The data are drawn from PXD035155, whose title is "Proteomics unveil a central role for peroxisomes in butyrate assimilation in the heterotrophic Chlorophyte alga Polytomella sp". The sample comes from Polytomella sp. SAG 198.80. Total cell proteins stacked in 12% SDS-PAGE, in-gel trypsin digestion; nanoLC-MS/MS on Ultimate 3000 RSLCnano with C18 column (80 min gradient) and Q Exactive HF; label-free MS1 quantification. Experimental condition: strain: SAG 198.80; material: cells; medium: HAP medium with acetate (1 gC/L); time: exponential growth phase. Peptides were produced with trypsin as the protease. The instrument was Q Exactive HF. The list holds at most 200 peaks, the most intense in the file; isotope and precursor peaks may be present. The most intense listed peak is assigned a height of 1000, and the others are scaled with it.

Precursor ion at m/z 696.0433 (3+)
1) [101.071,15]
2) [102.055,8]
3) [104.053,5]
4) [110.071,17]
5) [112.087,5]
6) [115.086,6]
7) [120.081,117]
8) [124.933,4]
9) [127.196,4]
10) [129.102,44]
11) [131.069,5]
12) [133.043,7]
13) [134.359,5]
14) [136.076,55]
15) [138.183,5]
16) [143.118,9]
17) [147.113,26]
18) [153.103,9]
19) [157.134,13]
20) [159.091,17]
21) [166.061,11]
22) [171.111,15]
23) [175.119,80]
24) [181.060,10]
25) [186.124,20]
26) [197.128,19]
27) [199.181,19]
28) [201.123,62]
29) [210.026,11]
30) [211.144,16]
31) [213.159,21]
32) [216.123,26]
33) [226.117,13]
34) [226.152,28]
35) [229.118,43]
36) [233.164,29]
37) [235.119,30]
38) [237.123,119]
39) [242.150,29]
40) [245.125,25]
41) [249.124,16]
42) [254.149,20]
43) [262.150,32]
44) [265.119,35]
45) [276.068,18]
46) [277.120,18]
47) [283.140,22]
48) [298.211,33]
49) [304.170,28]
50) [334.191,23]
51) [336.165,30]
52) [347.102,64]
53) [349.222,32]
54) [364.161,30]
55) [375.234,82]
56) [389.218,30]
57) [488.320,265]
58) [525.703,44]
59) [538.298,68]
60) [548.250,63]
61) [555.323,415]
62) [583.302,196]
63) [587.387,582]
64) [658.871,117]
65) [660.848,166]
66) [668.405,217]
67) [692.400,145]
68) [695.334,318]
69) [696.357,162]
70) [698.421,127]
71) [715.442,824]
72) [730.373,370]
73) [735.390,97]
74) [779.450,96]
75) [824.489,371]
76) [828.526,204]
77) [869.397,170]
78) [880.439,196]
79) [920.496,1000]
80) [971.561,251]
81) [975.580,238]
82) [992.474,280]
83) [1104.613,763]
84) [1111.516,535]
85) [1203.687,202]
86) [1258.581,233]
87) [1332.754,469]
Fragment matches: 101.071 imm. Q, 102.055 imm. E, 112.087 imm. R-17, 120.081 imm. F, 175.119 y1, 201.123 a2, 213.159 int. VL, 226.152 int. PK, 229.118 b2, 242.150 int. LQ, 245.125 y2-17, 249.124 int. EF-28, 262.150 y2, 277.120 int. EF, 283.140 int. ANP, 349.222 y6-18^2, 375.234 y3, 389.218 int. FLQ, 488.320 y4, 587.387 y5, 698.421 y6-17, 715.442 y6, 730.373 int. PKDIEF, 779.450 y13^2, 828.526 y7, 869.397 b8, 920.496 y16-18^2, 975.580 y8, 1111.516 b10, 1258.581 b11, 1332.754 y11
Likeliest peptide: VEDANPKDIEFLQVLLSR
Posterior probability: 0.99
Competing matches: -
Monoisotopic mass: 2085.1106 Da
Error: -1.2 ppm
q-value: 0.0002
From protein: Uncharacterized protein (PPAR00522_LOCUS12824, A0A7S0V0L4)